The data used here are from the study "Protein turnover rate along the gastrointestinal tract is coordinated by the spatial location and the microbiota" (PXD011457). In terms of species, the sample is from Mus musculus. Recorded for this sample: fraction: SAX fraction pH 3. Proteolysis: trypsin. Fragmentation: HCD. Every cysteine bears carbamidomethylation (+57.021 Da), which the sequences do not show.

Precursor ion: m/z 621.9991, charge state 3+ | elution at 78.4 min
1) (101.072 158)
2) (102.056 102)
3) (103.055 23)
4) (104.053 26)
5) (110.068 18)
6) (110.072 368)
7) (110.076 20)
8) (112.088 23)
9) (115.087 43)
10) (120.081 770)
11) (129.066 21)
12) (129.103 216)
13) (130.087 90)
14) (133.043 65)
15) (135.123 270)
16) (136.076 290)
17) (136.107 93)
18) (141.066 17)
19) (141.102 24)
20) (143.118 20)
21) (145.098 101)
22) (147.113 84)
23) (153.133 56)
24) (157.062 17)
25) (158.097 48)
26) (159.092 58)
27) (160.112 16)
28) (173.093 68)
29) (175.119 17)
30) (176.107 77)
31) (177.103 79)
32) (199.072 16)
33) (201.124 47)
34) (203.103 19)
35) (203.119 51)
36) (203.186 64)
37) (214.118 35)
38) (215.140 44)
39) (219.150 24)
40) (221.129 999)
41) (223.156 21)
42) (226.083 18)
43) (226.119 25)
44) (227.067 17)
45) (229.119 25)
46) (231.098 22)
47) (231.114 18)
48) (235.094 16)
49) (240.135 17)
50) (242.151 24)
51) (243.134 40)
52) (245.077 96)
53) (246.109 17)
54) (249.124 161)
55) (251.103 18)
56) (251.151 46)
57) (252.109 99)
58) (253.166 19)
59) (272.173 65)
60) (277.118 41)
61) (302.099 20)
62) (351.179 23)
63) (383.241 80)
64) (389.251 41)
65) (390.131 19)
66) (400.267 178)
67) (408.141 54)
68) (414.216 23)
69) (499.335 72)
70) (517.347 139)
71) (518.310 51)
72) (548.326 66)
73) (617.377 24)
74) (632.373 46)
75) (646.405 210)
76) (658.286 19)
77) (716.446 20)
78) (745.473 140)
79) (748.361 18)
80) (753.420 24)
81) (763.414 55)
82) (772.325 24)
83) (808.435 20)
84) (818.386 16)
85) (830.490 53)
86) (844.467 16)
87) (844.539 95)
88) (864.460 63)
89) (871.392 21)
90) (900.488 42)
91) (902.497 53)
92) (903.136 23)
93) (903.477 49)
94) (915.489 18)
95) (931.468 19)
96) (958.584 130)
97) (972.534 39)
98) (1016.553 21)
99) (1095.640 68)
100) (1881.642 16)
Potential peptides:
1. TFEDYLHNVVFVPRK (99%)
Precursor mass error: +4.0 ppm
Bonds covered: 9 of 14
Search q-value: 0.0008
From protein: Tyrosine-protein kinase receptor (Insr, M4TKR7)
Location: 733-747
Taxon: Mus musculus
Measured neutral mass: 1862.975 Da
Order not fixed by the main ion series: T1-F2, E3-L6, P13-R14
Peak identities: [(102.056, "imm E"), (110.072, "imm H"), (112.088, "imm R-NH3"), (120.081, "imm F"), (129.103, "y1-H2O"), (130.087, "y1-NH3"), (136.076, "imm Y"), (147.113, "y1"), (214.118, "internal NV"), (221.129, "a2"), (223.156, "internal LH-CO"), (227.067, "internal ED-H2O"), (231.114, "b2-H2O"), (245.077, "internal ED"), (249.124, "b2"), (251.151, "internal LH"), (252.109, "internal HN"), (277.118, "internal FE"), (351.179, "internal HNV"), (383.241, "y3-NH3"), (390.131, "internal EDY-H2O"), (400.267, "y3"), (408.141, "internal EDY"), (414.216, "internal YLH"), (499.335, "y4"), (548.326, "y9^2"), (646.405, "y5"), (745.473, "y6"), (808.435, "y13^2"), (844.539, "y7"), (958.584, "y8"), (1095.640, "y9")]